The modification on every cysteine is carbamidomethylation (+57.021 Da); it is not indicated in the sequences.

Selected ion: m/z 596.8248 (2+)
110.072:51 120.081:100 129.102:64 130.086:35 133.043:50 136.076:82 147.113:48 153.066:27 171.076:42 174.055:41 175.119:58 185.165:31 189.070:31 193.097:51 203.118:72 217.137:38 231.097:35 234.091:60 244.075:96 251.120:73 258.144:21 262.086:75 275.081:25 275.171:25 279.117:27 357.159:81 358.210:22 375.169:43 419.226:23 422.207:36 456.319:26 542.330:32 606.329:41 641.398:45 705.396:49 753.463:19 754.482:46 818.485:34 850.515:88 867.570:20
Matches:
#1 CTIIVALM[+15.9949]QK (confidence 0.99)
Mods: oxidation on M8
Molecular formula: C51H93N13O15S2
Calculated mass: 1191.6356 Da
Precursor mass error: -0.4 ppm
Explained intensity: 50%
Backbone bonds with an ion: 7 of 9
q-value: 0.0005
Stretches of unproven order: C1-T2, A6-L7
Peak assignments:
244.075	b2-18
357.159	b3-18
262.086	b2
129.102	y1-18
234.091	a2
133.043	a1
705.396	y6
147.113	y1
754.482	y7-64
641.398	y6-64
375.169	b3
606.329	y5
422.207	y3
130.086	y1-17
818.485	y7
542.330	y5-64
275.171	y2
358.210	y3-64
258.144	y2-17
867.570	y8-64

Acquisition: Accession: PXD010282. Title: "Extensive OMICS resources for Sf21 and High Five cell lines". The study covers Spodoptera frugiperda and Trichoplusia ni. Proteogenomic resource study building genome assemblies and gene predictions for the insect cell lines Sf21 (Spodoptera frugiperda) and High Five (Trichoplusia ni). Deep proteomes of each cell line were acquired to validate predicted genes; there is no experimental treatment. Experimental condition: strain: Sf21; material: cells; extract: tryptic peptides, high pH reversed-phase prefractionated; method: MaxQuant Andromeda peak list, HCD FTMS. Enzyme: trypsin. Fragment peaks have been charge-reduced to 1+ wherever their charge could be determined.